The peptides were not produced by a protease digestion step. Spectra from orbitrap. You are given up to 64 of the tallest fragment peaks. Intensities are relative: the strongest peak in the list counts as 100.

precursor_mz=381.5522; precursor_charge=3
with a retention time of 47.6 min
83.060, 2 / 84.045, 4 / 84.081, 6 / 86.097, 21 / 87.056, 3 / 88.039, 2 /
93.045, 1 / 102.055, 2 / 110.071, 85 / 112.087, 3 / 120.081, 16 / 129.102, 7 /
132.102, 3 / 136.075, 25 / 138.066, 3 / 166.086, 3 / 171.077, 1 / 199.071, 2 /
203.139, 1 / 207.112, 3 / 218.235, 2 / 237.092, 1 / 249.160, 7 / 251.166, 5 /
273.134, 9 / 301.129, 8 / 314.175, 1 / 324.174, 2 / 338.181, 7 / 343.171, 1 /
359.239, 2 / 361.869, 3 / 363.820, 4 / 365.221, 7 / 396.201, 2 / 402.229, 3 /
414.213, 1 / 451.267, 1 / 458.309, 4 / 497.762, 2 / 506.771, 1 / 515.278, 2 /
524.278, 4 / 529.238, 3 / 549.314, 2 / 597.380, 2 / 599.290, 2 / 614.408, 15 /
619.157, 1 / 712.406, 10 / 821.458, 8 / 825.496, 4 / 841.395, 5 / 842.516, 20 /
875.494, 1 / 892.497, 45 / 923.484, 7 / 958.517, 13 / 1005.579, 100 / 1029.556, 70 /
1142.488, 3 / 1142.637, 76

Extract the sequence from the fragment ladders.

The precursor appears at m/z 381.5522 with charge 3+; its neutral mass is 1141.635 Da.

From a start of water plus a proton (19.018), the y ions read from the C-terminal end:
y1 132.102: +113.084 = L/I
y2 203.139: +71.037 = A
y3 359.239: +156.100 = R
y4 458.309: +99.070 = V
y5 614.408: +156.099 = R
y7 842.516: +228.108 = a gap that could be D + L/I, or E + V, or M + P
y8 1005.579: +163.063 = Y
Subtracting the last y ion from MH+: 137.06 = H

b series, N-terminal end first, starting from the mass of a proton (1.007):
b2 301.129: +300.122 = a gap that could be H + Y, or N + W
b3 414.213: +113.084 = L/I
b4 529.238: +115.025 = D

The assignment is HYIDRVRAL, and calculation gives its mass as 1141.636 Da. These steps cannot tell L from I.

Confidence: near certain
Labelled peaks:
- y(1) +L, 132.102
- y(2) +A, 203.139
- y(3) +R, 359.239
- y(4) +V, 458.309
- y(5) +R, 614.408
- y(6)^2+ +D, 365.221
- y(7) +I, 842.516
- y(8) +Y, 1005.579
- b(2) +HY, 301.129
- b(3) +I, 414.213
- b(4) +D, 529.238
- b(5)^2+ +R, 343.171
- y(5)-NH3, 597.380
- y(6)-NH3, 712.406
- y(7)-NH3, 825.496
- b(3)-H2O, 396.201
- b(7)-NH3, 923.484
- b(8)-NH3^2+, 497.762
- a(2), 273.134
- prec, 1142.637
- imm(L/I), 86.097
- imm(D), 88.039
- imm(H), 110.071
- imm(R-NH3), 112.087
- imm(Y), 136.075